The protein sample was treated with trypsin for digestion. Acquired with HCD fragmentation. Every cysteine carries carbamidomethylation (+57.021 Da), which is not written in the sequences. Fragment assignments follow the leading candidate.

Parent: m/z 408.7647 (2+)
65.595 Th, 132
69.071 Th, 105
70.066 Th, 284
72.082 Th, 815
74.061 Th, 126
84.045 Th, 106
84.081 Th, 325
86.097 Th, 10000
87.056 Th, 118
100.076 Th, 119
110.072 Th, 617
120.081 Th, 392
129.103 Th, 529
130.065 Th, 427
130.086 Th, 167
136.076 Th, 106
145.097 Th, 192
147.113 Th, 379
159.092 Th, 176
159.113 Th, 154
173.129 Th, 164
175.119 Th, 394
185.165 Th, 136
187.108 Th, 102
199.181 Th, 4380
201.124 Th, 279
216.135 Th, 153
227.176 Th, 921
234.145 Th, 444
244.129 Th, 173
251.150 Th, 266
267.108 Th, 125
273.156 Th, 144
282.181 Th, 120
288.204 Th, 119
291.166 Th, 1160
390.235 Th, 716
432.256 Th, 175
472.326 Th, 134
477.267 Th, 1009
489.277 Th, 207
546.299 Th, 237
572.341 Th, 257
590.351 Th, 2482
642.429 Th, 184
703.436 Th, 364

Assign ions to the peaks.
147.113 (y1), 234.145 (y2), 291.166 (y3), 390.235 (y4), 477.267 (y5), 590.351 (y6), 703.436 (y7), 227.176 (b2), 129.103 (y1-H2O), 130.086 (y1-NH3), 216.135 (y2-H2O), 273.156 (y3-H2O), 187.108 (y4-NH3^2), 572.341 (y6-H2O), 199.181 (a2), 173.129 (LS-CO internal), 201.124 (LS internal), 244.129 (SVG internal), 72.082 (imm V), 84.081 (imm K-NH3), 86.097 (imm L/I)

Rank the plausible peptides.
LILSVGSK (secure, 99%)

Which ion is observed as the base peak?
The ion imm L/I accounts for m/z 86.097: the immonium ion of leucine or isoleucine.

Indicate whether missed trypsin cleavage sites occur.
No, none.

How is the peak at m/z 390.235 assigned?
The peak at m/z 390.235 is y4: the last 4 residues (VGSK), charge 1+.

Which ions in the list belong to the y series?
y1, y2, y3, y4, y5, y6 and y7.